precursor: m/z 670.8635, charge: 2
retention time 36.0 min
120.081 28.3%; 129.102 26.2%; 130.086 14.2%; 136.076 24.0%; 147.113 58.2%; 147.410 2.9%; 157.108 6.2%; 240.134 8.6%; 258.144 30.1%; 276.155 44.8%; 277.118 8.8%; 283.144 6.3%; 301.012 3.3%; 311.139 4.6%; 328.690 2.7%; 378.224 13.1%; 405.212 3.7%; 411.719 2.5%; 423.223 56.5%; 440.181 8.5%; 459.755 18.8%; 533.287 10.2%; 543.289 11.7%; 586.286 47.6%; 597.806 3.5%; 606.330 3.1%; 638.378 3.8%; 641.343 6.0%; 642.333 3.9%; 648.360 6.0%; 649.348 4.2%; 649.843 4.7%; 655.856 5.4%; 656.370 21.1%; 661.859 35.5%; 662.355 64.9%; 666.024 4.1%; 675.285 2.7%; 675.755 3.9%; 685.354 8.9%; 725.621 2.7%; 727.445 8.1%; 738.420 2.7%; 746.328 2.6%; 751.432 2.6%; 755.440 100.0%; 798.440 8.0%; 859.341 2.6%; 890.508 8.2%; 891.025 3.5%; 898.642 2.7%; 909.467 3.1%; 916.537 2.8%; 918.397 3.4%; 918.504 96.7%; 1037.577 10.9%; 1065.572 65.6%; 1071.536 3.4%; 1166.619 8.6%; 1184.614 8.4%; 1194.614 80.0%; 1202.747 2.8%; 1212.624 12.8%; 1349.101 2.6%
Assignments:
  147.113 y1 +K
  276.155 y2 +E
  423.223 y3 +F
  586.286 y4 +Y
  685.354 y5 +V
  798.440 y6 +L
  1071.536 y9 +SGE
  1184.614 y10 +L
  543.289 b5
  656.370 b6 +L
  328.690 b6(2+)
  755.440 b7 +V
  378.224 b7(2+)
  918.504 b8 +Y
  459.755 b8(2+)
  1065.572 b9 +F
  533.287 b9(2+)
  1194.614 b10 +E
  597.806 b10(2+)
  129.102 y1-H2O
  130.086 y1-NH3
  258.144 y2-H2O
  405.212 y3-H2O
  909.467 y7-H2O
  738.420 b7-NH3
  727.445 a7
  890.508 a8
  1037.577 a9
  1166.619 a10
  661.859 prec-H2O(2+)
  662.355 prec-NH3(2+)
  277.118 int FE
  283.144 int YF-CO
  311.139 int YF
  440.181 int YFE
  120.081 imm(F)
  136.076 imm(Y)
Sequence: RLSGELVYFEK (prob. 99%)
Monoisotopic mass: 1339.7136 Da
Precursor mass error: -0.9 ppm
Matched intensity: 89%
Bond coverage: 8 of 10
Neutral mass: 1339.712 Da

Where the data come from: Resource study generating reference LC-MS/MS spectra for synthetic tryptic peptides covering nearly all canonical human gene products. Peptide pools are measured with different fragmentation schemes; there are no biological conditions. Experimental condition: run type: standard. Spectra were acquired by HCD fragmentation. These are synthetic peptides, not a digest.